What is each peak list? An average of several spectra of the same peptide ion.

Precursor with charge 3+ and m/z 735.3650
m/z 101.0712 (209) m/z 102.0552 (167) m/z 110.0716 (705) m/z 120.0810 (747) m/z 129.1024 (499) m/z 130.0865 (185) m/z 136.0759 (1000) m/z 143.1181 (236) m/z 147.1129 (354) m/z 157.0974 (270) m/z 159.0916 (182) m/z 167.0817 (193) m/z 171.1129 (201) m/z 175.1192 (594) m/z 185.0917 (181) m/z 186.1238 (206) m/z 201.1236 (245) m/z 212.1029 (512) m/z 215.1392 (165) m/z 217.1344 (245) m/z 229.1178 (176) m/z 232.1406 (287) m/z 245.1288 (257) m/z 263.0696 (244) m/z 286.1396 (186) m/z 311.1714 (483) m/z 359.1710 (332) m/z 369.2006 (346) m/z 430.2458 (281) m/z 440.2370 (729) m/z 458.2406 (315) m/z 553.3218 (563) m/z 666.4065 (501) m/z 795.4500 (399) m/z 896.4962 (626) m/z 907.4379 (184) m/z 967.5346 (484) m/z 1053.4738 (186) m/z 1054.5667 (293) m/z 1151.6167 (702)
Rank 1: FPNVYGIDM(ox)PSATELIAHGR (prob. 0.99)
Modifications: oxidation on M9
Elemental formula: C98H150N26O30S
Matched intensity: 86%
Bond coverage: 14 of 19
Identified fragments: imm E 102.0552 | imm H 110.0716 | imm F 120.0810 | imm Y 136.0759 | int GI-CO 143.1181 | int PS-CO 157.0974 | int PS-H2O 167.0817 | int GI 171.1129 | y1 175.1192 | int PS 185.0917 | int ID-CO 201.1236 | int PN 212.1029 | a2 217.1344 | int ID 229.1178 | y2 232.1406 | b2 245.1288 | int DM(ox) 263.0696 | int GID 286.1396 | int PNV 311.1714 | b3 359.1710 | y3 369.2006 | a4 430.2458 | y4 440.2370 | b4 458.2406 | y5 553.3218 | y6 666.4065 | y7 795.4500 | y8 896.4962 | y9 967.5346 | b9 1053.4738 | y10 1054.5667 | y11 1151.6167

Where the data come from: The sample analysed here came from Escherichia coli. Method used for fragmentation: HCD.